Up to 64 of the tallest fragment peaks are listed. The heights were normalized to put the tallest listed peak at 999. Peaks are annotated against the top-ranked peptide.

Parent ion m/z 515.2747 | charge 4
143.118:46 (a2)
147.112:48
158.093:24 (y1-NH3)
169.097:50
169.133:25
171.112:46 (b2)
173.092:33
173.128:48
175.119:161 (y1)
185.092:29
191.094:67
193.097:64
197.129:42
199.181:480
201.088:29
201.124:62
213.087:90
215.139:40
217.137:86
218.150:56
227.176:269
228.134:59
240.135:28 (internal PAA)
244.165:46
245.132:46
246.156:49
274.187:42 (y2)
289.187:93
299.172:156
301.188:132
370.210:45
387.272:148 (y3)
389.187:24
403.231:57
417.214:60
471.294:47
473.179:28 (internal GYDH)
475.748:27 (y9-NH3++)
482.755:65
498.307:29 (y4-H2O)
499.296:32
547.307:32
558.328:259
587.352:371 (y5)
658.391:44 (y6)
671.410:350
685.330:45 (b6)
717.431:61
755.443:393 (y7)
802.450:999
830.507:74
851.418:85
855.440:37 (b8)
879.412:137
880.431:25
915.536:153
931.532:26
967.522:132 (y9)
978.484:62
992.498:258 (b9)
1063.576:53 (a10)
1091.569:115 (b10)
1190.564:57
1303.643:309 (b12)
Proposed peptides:
#1 IGYDHVLGHVPDPAAELVR (99%)
Modifications: none
Calculated mass: 2057.0694 Da
Precursor mass error: +0.1 ppm
Bonds covered: 11 of 18
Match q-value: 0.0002
Protein: Beta-lactamase hydrolase-like protein (blh, A0ABY3Z540)
Location: 356-374
Species: Streptomyces rimosus
Measured neutral mass: 2057.070 Da
Residues whose order the peaks leave open: I1-G2, Y3-V6, L7-G8, P11-D12, A15-E16

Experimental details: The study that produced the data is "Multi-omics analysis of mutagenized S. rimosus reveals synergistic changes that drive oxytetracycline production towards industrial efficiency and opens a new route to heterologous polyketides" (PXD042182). Species sampled: Streptomyces rimosus subsp. rimosus. Sample conditions: material: cells. Cleavage enzyme: trypsin. Which instrument? Q Exactive HF. The peak lists were processed by MaxQuant, which moves fragments of known charge to their 1+ m/z.